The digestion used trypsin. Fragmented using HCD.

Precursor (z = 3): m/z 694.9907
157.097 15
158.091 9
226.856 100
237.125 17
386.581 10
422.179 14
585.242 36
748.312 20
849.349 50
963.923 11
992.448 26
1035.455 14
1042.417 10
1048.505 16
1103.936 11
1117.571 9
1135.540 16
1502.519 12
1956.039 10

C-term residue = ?
Arginine, R.

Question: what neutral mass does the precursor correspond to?
The expression (m/z − 1.00728) × 3 evaluates to 2081.950 Da.

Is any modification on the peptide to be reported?
Yes. Modification list: carbamidomethylation on C15.

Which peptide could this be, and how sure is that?
VGSQYRLEDSVTYYC[Carbamidomethyl]SR (very strong)

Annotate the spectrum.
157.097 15 b2
158.091 9 y1-NH3
226.856 100 ?
237.125 17 ?
386.581 10 ?
422.179 14 y3
585.242 36 y4
748.312 20 y5
849.349 50 y6
963.923 11 y15^2
992.448 26 y16^2
1035.455 14 y8
1042.417 10 ?
1048.505 16 b9
1103.936 11 ?
1117.571 9 ?
1135.540 16 b10
1502.519 12 ?
1956.039 10 ?

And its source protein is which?
Complement factor B (CFB, A0A3Q2IDD2), residues 177 to 193.

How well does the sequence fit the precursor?
Error +1.3 ppm vs. calculated m/z 694.9898.

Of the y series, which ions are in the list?
y3, y4, y5, y6, y8, y15 and y16.

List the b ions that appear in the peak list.
b2, b9 and b10.